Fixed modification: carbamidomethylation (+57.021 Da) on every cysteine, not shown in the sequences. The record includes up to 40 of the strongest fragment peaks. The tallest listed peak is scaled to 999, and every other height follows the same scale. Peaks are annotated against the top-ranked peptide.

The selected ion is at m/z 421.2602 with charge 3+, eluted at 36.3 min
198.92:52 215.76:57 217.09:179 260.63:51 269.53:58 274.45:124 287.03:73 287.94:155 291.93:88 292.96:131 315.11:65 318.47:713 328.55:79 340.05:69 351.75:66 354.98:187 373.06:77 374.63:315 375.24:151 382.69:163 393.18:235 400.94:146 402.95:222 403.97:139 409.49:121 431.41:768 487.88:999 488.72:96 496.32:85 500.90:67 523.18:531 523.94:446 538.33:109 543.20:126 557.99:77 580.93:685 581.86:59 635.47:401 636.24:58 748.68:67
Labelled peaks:
y4 538.33
y4(2+) 269.53
y5 +P 635.47
y5(2+) 318.47
y6(2+) +L 374.63
y9(2+) +AIL 523.18
y10(2+) +N(+0.98) 580.93
b2 +TN(+0.98) 217.09
b2-H2O 198.92
a4 373.06
b3 or y2 287.94
b4 or y3 400.94
y7(2+) or b8(2+) 431.41
y8(2+) or b9(2+) 487.88
Best hit: TN(+0.98)AILLPHIIR, probability 0.95
Modified residues: deamidation on N2
Theoretical neutral mass: 1260.7554 Da
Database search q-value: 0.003
Protein match: Aldehyde-alcohol dehydrogenase (C8U37_1337, A0A2T5I843)

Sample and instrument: Taxon: Trichococcus patagoniensis. Experimental condition: strain: DSM 18806T; material: cells; treatment: growth at 30 °C; extract: French press lysate, in-gel tryptic digest; fraction: gel slice a. The proteins had been digested by trypsin. The fragmentation method was CID, and the measurements were made on LTQ Orbitrap. Low-resolution MS/MS; allow 0.5 m/z on fragment masses.